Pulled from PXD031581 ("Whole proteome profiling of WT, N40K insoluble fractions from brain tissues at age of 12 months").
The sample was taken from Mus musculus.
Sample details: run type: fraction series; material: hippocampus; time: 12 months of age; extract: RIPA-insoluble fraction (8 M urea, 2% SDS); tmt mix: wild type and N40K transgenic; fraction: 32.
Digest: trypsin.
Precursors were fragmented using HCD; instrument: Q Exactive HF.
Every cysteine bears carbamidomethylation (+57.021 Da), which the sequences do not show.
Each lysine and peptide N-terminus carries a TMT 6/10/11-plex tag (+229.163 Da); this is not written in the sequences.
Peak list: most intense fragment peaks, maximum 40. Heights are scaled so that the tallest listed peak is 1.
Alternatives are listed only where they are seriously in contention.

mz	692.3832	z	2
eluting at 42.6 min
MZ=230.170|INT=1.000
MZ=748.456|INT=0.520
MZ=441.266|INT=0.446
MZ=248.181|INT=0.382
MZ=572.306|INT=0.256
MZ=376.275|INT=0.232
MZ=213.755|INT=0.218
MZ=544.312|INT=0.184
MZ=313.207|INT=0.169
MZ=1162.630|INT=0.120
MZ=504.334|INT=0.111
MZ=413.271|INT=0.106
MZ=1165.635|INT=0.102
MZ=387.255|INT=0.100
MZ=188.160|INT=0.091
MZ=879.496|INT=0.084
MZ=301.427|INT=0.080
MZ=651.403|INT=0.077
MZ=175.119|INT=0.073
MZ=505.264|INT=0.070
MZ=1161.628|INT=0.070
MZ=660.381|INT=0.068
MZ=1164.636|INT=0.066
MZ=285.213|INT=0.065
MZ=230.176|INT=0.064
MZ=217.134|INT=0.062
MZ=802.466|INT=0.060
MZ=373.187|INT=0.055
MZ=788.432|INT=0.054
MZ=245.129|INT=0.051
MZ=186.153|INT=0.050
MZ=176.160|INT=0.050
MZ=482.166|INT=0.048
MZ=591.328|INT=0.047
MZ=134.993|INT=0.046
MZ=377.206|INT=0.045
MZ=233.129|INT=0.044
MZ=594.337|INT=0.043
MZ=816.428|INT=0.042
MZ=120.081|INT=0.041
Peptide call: M[+15.9949]QMPFQK
Posterior probability: 99%
Error: +4.5 ppm
Matched intensity: 55%
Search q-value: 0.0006
Organism: Mus musculus
Fragment matches: 230.17 intact tag | 748.46 y(4) | 441.27 b(2)-CH4SO | 572.31 b(3)-CH4SO | 376.28 y(1) | 504.33 y(2) | 879.50 y(5) | 651.40 y(3) | 505.26 b(2) | 660.38 parent-CH4SO 2+ | 373.19 int PFQ | 377.21 b(1) | 816.43 b(5)-CH4SO | 120.08 immonium F